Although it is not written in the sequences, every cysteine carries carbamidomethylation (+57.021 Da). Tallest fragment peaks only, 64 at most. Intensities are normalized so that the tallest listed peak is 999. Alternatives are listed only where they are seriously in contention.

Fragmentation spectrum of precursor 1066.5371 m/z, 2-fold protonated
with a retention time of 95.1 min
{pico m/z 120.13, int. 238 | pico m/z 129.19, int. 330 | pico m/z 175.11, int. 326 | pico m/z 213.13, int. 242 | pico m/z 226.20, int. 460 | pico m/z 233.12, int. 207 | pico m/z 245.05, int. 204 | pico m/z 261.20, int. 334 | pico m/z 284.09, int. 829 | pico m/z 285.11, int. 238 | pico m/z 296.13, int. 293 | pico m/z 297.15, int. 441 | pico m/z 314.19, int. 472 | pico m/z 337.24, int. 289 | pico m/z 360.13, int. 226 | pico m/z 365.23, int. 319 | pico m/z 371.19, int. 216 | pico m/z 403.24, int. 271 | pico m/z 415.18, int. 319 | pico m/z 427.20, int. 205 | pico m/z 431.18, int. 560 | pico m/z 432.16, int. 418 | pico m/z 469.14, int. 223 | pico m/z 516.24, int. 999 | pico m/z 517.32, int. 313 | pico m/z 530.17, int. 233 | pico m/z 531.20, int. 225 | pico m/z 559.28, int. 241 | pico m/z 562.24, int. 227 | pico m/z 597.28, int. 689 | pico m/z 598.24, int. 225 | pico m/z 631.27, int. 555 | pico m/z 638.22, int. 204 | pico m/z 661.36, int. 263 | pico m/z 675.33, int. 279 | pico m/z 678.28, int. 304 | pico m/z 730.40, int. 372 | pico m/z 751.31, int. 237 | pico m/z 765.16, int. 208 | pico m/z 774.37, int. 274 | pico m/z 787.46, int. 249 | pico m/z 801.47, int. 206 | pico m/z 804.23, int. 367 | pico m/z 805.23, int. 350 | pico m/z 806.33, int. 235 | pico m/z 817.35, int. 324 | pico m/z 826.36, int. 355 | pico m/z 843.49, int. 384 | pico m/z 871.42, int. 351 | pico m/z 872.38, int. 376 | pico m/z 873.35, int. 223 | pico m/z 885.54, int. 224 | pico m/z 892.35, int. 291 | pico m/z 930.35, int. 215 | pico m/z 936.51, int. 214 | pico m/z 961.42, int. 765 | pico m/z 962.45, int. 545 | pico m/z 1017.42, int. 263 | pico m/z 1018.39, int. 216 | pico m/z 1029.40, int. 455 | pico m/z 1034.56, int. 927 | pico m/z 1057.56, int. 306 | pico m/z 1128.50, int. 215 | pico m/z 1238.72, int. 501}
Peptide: IFVDEAVSELHTIQDM(ox)LR (fairly confident)
Modified residues: oxidation on M16
Elemental formula: C93H150N24O31S
Calculated mass: 2131.0620 Da
Precursor mass error: -1.1 ppm
Share of listed intensity explained: 20%
Precursor neutral mass: 2131.060 Da
Order not shown by the fragments: I1-F2, D4-E5, S8-L10, T12-I13, Q14-L17
Annotated peaks: 120.13 imm(F), 175.11 y1, 233.12 a2, 261.20 b2, 360.13 b3, 661.36 y5-NH3, 675.33 b6, 678.28 y5, 765.16 y13++, 774.37 b7, 843.49 b8-H2O, 892.35 y7, 936.51 y16++, 1029.40 y8, 1057.56 parent-H2O++

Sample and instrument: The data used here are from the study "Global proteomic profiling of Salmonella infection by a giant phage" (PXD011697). Source organism: Salmonella phage SPN3US. The sample: material: cells; medium: M9CA medium with glucose. Digestion enzyme: trypsin. Instrument used: Orbitrap Fusion Lumos. Low-resolution MS/MS; allow 0.5 m/z on fragment masses.